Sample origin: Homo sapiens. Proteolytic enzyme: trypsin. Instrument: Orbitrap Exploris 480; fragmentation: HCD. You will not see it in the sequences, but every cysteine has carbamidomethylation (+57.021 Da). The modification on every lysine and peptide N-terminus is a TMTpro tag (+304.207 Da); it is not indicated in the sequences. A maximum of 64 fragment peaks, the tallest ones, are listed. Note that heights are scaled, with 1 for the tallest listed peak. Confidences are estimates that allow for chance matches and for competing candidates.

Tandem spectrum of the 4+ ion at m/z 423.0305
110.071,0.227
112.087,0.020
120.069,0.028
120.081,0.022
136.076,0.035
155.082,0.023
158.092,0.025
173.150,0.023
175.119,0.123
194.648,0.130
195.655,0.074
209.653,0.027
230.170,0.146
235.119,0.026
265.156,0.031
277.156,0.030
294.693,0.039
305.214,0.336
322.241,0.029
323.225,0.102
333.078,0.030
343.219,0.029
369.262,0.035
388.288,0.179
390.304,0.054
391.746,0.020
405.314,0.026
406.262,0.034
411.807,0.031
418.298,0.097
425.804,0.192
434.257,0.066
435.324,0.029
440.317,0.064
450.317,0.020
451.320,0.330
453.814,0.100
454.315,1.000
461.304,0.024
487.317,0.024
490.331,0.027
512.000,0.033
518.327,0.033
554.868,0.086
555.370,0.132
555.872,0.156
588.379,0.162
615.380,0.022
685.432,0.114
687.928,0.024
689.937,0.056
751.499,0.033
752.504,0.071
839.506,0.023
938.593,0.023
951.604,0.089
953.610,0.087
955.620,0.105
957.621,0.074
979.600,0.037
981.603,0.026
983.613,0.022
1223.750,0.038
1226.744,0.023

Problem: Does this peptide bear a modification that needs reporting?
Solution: The answer is no.

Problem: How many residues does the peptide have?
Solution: A total of 7 residues.

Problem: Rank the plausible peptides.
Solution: LKGPPHK, probability 0.99

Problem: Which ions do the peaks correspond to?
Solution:
b3++: 454.315
whole tag: 305.214
y1: 451.320
imm H: 110.071
b2++: 425.804
y2: 588.379
y3: 685.432
b1: 418.298
a1: 390.304
y2++: 294.693
y3++: 343.219
int KG: 490.331
int PH: 235.119
y5: 839.506
int GP: 155.082
y4++: 391.746

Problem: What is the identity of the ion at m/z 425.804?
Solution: That's b2++ at m/z 425.804, in other words the first 2 residues (LK), charge 2+.

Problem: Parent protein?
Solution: 4'-phosphopantetheine phosphatase (PANK4, Q9NVE7), residues 610 to 616.

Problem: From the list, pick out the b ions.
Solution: b1, b2 and b3.